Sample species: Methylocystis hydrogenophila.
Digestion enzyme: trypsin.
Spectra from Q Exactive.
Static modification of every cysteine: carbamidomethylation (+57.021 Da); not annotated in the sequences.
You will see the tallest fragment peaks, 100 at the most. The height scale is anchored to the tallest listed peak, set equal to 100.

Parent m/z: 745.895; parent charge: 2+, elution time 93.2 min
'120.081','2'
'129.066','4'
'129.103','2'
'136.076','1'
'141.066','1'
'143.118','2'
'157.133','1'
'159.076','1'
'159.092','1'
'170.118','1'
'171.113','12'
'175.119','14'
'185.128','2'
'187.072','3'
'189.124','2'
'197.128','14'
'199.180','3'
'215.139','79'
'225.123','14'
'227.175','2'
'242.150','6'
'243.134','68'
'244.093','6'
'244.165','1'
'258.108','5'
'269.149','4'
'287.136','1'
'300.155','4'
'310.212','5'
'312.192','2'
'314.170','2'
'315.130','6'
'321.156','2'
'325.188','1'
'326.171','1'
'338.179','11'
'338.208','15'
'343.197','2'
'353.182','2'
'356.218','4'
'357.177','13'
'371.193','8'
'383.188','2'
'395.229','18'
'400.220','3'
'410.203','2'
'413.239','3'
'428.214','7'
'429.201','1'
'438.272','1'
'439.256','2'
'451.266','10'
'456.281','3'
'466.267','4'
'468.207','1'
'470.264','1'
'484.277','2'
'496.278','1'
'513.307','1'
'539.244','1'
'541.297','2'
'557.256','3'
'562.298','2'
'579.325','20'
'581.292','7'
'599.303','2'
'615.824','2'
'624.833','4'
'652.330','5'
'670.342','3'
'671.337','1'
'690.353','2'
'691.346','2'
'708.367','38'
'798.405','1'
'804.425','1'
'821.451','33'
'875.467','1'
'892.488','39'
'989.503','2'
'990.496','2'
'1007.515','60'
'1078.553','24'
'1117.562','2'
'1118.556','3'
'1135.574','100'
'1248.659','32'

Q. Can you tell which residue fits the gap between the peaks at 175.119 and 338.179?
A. Observed 163.060, residue mass 163.063, matched to tyrosine (Y).

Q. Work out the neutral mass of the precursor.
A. Result 1489.775 Da; calc: (m/z − 1.00728) × 2.

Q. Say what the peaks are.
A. 175.12 y1 +R; 338.18 y2 +Y; 451.27 y3 +L; 579.33 y4 +Q; 708.37 y5 +E; 821.45 y6 +L; 892.49 y7 +A; 1007.52 y8 +D; 1078.55 y9 +A; 1135.57 y10 +G; 1248.66 y11 +L; 624.83 y11²⁺; 243.13 b2 +EL; 356.22 b3 +L; 413.24 b4 +G; 484.28 b5 +A; 599.30 b6 +D; 670.34 b7 +A; 321.16 y2-NH3; 562.30 y4-NH3; 690.35 y5-H2O; 691.35 y5-NH3; 804.43 y6-NH3; 875.47 y7-NH3; 989.50 y8-H2O; 990.50 y8-NH3; 1117.56 y10-H2O; 1118.56 y10-NH3; 615.82 y11-H2O²⁺; 225.12 b2-H2O; 338.21 b3-H2O; 395.23 b4-H2O; 466.27 b5-H2O; 581.29 b6-H2O; 652.33 b7-H2O; 215.14 a2; 456.28 a5; 129.07 int GA; 143.12 int LG-CO; 157.13 int AL-CO; 159.08 int AD-CO; 171.11 int LG; 185.13 int AL; 187.07 int AD; 199.18 int LL-CO; 227.18 int LL; 242.15 int QL; 244.09 int GAD; 258.11 int EQ; 300.16 int DAL; 314.17 int ALE; 315.13 int GADA; 353.18 int LEQ-H2O; 357.18 int LGAD; 371.19 int LEQ; 429.20 int DALE; 136.08 immonium Y

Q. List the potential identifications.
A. ELLGADALEQLYR
Probability: 99%